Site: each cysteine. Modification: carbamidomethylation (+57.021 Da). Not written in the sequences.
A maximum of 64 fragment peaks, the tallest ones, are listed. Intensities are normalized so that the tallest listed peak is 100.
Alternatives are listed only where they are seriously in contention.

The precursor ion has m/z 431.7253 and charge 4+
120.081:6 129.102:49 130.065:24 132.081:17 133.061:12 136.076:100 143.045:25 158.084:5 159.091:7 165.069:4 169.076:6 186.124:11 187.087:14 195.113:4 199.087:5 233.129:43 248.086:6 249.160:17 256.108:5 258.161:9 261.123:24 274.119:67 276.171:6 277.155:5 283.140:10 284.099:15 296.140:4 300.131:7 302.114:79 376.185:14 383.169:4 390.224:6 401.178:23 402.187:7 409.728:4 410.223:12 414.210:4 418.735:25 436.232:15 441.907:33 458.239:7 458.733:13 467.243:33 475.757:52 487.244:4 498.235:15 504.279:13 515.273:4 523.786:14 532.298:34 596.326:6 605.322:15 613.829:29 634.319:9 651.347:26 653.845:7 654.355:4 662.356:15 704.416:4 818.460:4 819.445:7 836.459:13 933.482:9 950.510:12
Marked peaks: 133.061 = y1+ +N; 248.086 = y2+ +D; 376.185 = y3+ +K; 504.279 = y4+ +K; 651.347 = y5+ +F; 390.224 = y6++ +K; 836.459 = y7+ +G; 418.735 = y7++; 950.510 = y8+ +N; 475.757 = y8++; 532.298 = y9++ +I; 613.829 = y10++ +Y; 662.356 = y11++ +P; 441.907 = y11+++; 302.114 = b2+ +DW; 401.178 = b3+ +V; 498.235 = b4+ +P; 634.319 = y5-NH3+; 409.728 = y7-H2O++; 410.223 = y7-NH3++; 933.482 = y8-NH3+; 467.243 = y8-NH3++; 523.786 = y9-NH3++; 605.322 = y10-NH3++; 653.845 = y11-NH3++; 383.169 = b3-H2O+; 274.119 = a2+; 186.124 = int. GK; 233.129 = int. PY-CO; 249.160 = int. YI-CO; 261.123 = int. PY; 276.171 = int. KF; 277.155 = int. YI; 120.081 = Imm-F; 136.076 = Imm-Y; 159.091 = Imm-W
Matches: {"DWVPYINGKFKKDN": "confident"}
Modifications: none; Theoretical neutral mass: 1722.8730 Da; Precursor error: -0.5 ppm; Cleavages seen: 12 of 13; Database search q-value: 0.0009; Taxon: Homo sapiens

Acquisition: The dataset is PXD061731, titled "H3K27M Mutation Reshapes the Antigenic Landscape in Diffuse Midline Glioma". The sample comes from Homo sapiens. Conditions of this sample: strain: BT245; material: cells; genotype: H3K27M knockout (mutant H3F3A allele disrupted); health: diffuse midline glioma, H3K27-altered; treatment: untreated; medium: tumour stem medium; extract: HLA class I immunoprecipitation (W6/32). Was there a digestion step? No, the peptides were measured without protease treatment. Instrument = Orbitrap Exploris 480; fragmentation = HCD.